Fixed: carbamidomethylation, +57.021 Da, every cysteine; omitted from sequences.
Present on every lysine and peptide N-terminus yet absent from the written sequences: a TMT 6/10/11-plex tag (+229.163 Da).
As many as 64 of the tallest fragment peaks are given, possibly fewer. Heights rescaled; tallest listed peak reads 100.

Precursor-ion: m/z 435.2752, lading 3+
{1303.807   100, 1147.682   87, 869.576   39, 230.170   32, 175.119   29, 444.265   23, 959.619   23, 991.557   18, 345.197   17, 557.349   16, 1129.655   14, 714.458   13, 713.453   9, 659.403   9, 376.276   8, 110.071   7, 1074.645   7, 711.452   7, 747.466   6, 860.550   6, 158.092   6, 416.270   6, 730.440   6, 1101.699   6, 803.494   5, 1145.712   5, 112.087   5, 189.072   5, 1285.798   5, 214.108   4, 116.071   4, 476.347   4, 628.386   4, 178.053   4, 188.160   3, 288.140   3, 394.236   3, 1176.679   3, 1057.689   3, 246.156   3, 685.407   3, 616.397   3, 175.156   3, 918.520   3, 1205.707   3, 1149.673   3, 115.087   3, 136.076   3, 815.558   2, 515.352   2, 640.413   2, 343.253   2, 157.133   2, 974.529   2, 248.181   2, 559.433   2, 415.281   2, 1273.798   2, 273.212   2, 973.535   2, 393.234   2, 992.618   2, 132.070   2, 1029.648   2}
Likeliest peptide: DVLAGSKR
Est. probability: 0.99
Calculated mass: 1302.8025 Da
Precursor error: +1.0 ppm
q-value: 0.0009
Neutral mass: 1302.804 Da
Stretches of unproven order: S6-K7
Assignments: 175.119 (y1); 747.466 (y5); 860.550 (y6); 959.619 (y7); 345.197 (b1); 444.265 (b2); 557.349 (b3); 628.386 (b4); 685.407 (b5); 158.092 (y1-NH3); 515.352 (y2-NH3); 659.403 (y4-NH3); 730.440 (y5-NH3); 416.270 (a2); 1303.807 (parent); 112.087 (imm(R-NH3)); 230.170 (tag ion)

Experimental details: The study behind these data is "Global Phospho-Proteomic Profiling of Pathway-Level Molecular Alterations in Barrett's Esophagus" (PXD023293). The sample originates from Homo sapiens. Conditions of this sample: material: esophageal biopsy; multiplexed: Barrett's esophagus, paired adjacent normal and non-Barrett's control biopsies. Enzyme: trypsin. Instrument: Q Exactive HF-X. Note that fragments of known charge are reported as if singly charged.